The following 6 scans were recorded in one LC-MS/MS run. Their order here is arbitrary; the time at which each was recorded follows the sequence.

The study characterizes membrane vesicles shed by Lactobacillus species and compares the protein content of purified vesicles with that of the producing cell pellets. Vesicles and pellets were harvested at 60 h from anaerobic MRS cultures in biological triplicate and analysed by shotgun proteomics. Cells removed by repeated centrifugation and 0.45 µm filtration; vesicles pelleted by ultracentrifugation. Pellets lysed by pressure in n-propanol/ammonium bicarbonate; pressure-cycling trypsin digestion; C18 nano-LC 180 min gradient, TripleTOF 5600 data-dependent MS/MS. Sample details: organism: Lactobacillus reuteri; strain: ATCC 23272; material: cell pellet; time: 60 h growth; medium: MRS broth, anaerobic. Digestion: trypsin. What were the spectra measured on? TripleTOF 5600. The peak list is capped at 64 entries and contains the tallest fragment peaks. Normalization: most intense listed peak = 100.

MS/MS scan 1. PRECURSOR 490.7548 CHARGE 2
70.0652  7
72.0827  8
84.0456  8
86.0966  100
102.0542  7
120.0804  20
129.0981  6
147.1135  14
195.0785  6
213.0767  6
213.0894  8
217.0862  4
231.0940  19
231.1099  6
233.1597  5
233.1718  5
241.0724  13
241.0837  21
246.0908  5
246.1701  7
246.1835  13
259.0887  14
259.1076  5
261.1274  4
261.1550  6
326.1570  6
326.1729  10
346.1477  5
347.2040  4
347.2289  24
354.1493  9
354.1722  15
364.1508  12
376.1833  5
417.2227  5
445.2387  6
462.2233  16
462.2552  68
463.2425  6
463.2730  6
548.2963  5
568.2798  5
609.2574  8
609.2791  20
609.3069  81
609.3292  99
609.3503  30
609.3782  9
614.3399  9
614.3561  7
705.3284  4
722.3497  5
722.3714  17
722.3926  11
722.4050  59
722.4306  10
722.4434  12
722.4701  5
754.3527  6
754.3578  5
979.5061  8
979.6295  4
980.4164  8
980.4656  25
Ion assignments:
- y1, 147.1135
- y2, 246.1835
- y3, 347.2289
- y4, 462.2552
- y5, 609.3292
- y6, 722.4050
- b2, 259.0887
- y4-NH3, 445.2387
- y7-H2O(2+), 417.2227
- b2-H2O, 241.0837
- b3-H2O, 354.1722
- a1, 102.0542
- a2, 231.0940
- internal-DT, 217.0862
- internal-IF, 261.1550
- internal-FDT, 364.1508
- internal-IFD, 376.1833
- imm(V), 72.0827
- imm(E-H2O), 84.0456
- imm(L/I), 86.0966
- imm(F), 120.0804
Best candidate: EEIFDTVK (99%)
Elution time: 59.2 minutes

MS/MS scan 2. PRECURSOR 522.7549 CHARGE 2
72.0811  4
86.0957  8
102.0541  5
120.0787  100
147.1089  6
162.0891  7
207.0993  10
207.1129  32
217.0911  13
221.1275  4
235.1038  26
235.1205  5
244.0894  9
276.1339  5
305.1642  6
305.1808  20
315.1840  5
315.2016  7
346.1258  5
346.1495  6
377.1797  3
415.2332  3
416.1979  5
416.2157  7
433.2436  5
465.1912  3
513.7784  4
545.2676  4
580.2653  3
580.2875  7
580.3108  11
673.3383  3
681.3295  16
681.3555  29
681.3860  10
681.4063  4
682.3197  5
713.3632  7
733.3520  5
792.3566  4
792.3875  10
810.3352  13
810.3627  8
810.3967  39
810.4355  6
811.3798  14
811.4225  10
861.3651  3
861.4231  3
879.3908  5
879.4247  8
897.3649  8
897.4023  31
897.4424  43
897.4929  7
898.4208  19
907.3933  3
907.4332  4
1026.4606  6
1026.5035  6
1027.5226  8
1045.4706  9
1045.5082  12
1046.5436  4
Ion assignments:
- y1, 147.1089
- y3, 305.1808
- y4, 433.2436
- y5, 580.3108
- y6, 681.3555
- y7, 810.3967
- y8, 897.4424
- b2, 235.1038
- b4, 465.1912
- b8, 898.4208
- y4-H2O, 415.2332
- y4-NH3, 416.2157
- y7-H2O, 792.3875
- y8-H2O, 879.4247
- b2-H2O, 217.0911
- b3-H2O, 346.1495
- a2, 207.1129
- internal-FQ, 276.1339
- internal-TFQ, 377.1797
- imm(E), 102.0541
- imm(F), 120.0787
Best candidate: FSETFQGTK (99%)
Elution time: 50.6 minutes

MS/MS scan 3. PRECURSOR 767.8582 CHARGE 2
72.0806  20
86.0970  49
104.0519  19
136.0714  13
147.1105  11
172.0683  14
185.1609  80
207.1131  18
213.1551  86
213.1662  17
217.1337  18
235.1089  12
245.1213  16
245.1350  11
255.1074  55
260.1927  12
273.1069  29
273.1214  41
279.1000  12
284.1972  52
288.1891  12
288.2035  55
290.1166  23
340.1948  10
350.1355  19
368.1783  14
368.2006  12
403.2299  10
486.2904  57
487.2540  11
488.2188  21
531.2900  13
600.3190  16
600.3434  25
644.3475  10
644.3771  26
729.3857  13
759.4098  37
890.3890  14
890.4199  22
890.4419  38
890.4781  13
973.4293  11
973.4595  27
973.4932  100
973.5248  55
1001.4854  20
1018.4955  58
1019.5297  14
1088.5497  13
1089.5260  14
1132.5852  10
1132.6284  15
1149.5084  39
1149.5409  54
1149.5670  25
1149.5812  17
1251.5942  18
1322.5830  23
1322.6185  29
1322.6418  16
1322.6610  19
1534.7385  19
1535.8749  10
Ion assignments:
- y2, 288.2035
- y3, 403.2299
- y4, 531.2900
- y5, 644.3771
- y6, 759.4098
- y7, 890.4419
- y8, 1018.4955
- y9, 1149.5409
- b2, 172.0683
- b3, 273.1214
- y8-NH3, 1001.4854
- b3-H2O, 255.1074
- b4-H2O, 368.2006
- a3, 245.1213
- prec, 1534.7385
- internal-QMDI, 488.2188
- imm(L/I), 86.0970
- imm(M), 104.0519
Best candidate: GNTLMQMDIQDLR (99%)
Elution time: 69.7 minutes

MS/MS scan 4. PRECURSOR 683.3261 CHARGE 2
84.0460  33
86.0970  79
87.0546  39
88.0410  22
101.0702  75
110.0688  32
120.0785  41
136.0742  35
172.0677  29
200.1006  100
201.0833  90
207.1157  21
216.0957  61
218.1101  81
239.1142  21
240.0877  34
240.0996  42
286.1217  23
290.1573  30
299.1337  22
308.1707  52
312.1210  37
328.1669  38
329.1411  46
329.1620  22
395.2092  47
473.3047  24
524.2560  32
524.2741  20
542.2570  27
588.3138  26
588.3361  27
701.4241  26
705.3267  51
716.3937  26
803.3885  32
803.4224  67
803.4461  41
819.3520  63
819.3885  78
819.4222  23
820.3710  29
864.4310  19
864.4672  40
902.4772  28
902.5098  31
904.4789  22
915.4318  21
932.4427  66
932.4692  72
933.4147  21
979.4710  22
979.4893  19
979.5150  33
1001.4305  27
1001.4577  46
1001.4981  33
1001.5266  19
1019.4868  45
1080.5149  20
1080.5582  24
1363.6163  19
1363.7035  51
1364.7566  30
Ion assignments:
- y4, 473.3047
- y5, 588.3361
- y6, 701.4241
- y7, 864.4672
- y8, 979.5150
- y9, 1080.5582
- b2, 172.0677
- b3, 286.1217
- a1, 87.0546
- imm(L/I), 86.0970
- imm(D), 88.0410
- imm(Y), 136.0742
Best candidate: NGNTDYLDNVIK (99%)
Elution time: 62.9 minutes

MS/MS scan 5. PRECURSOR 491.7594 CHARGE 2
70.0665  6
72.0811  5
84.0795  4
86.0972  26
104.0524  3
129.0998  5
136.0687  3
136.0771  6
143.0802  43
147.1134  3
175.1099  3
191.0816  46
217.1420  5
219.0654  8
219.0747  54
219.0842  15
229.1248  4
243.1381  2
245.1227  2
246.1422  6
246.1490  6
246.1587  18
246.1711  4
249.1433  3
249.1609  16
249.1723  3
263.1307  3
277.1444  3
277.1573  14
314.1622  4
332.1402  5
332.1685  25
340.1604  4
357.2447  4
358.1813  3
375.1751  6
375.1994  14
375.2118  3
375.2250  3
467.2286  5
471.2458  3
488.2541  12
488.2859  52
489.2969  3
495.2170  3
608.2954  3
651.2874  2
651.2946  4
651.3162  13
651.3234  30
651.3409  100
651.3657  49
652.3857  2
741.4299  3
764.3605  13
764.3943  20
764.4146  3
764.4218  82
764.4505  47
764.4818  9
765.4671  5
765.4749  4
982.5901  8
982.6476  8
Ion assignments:
- y2, 246.1587
- y3, 375.1994
- y4, 488.2859
- y5, 651.3409
- y6, 764.4218
- b2, 219.0842
- b3, 332.1685
- b4, 495.2170
- b5, 608.2954
- y2-NH3, 229.1248
- y3-NH3, 358.1813
- y4-NH3, 471.2458
- b3-H2O, 314.1622
- a2, 191.0816
- a4, 467.2286
- internal-LE, 243.1381
- internal-LY-CO, 249.1609
- internal-LY, 277.1573
- imm(L/I), 86.0972
- imm(M), 104.0524
- imm(Y), 136.0771
- y4 iso1, 489.2969
Best candidate: SMLYLEAR (99%)
Elution time: 63.5 minutes

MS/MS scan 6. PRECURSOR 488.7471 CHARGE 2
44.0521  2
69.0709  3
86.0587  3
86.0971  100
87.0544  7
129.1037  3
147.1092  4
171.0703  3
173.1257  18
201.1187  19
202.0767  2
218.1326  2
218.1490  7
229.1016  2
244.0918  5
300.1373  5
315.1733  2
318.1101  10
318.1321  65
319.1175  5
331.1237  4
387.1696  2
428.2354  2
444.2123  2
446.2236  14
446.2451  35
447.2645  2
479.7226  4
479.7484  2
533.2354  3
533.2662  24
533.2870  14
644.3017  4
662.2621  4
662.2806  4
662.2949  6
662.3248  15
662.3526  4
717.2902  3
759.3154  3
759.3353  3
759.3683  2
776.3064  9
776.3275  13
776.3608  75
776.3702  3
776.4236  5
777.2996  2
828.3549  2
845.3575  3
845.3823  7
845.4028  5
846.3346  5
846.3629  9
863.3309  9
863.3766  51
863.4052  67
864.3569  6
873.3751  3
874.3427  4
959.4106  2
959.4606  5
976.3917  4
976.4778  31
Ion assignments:
- y1, 147.1092
- y2, 218.1490
- y4, 446.2451
- y5, 533.2662
- y6, 662.3248
- y7, 776.3608
- y8, 863.4052
- b2, 201.1187
- b3, 315.1733
- b4, 444.2123
- b7, 759.3353
- y1-H2O, 129.1037
- y4-H2O, 428.2354
- y6-H2O, 644.3017
- y8-H2O, 845.3823
- y8-NH3, 846.3629
- a2, 173.1257
- prec-H2O(2+), 479.7484
- prec, 976.4778
- internal-PM, 229.1016
- internal-NE, 244.0918
- internal-PMA, 300.1373
- internal-SNE, 331.1237
- internal-SPMA, 387.1696
- imm(L/I), 86.0971
- imm(N), 87.0544
Best candidate: ISNESPMAK (99%)
Elution time: 42.9 minutes